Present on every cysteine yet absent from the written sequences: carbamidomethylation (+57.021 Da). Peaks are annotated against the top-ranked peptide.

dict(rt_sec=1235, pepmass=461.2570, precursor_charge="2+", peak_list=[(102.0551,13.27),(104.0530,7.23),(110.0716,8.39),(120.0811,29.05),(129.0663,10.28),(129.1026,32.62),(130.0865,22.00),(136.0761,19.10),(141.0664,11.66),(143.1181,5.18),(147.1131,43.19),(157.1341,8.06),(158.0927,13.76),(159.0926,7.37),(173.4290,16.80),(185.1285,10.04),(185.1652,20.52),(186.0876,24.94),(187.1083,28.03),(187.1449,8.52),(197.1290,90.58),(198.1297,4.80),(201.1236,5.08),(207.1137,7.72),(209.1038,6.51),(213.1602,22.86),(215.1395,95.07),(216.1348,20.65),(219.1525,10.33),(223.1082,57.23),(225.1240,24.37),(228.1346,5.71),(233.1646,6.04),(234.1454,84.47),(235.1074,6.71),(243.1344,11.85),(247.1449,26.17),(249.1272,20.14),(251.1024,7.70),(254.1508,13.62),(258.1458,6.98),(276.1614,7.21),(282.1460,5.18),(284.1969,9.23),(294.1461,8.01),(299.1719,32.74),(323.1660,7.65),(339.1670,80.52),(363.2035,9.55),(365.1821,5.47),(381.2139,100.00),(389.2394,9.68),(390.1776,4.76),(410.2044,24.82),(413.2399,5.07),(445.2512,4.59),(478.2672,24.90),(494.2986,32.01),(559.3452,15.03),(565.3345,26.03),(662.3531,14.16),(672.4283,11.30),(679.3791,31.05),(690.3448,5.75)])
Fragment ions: 102.06 (a1), 120.08 (imm. F), 129.10 (y1-H2O), 130.09 (y1-NH3), 147.11 (y1), 157.13 (int AI-CO), 158.09 (int NA-CO), 185.13 (int AI), 186.09 (int NA), 207.11 (int FS-CO), 215.14 (a2), 216.13 (y2-H2O), 225.12 (b2-H2O), 228.13 (int LN), 234.15 (y2), 235.11 (int FS), 243.13 (b2), 299.17 (int LNA), 339.17 (b3-H2O), 363.20 (y3-H2O), 381.21 (y3), 410.20 (b4-H2O), 494.30 (y4), 565.33 (y5), 662.35 (y6-NH3), 679.38 (y6)
Likeliest peptide: ELNAIFSK
Probability correct: 0.99
Modified residues: none | Formula: C42H68N10O13 | Mass error: +2.9 ppm | Explained intensity: 60% | Cleavages seen: 6 of 7 | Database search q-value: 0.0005 | Neutral mass: 920.499 Da

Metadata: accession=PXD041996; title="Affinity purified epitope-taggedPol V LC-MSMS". The sample under study is from Arabidopsis thaliana. The sample: strain: T87 cell line; material: cultured cells; genotype: stably expressing 3xFLAG-10xHis-NRPE1 and GFP; extract: anti-FLAG affinity purified Pol V complex; medium: JPL3 medium. Digestion: trypsin. Fragmentation by HCD; spectra measured on Q Exactive.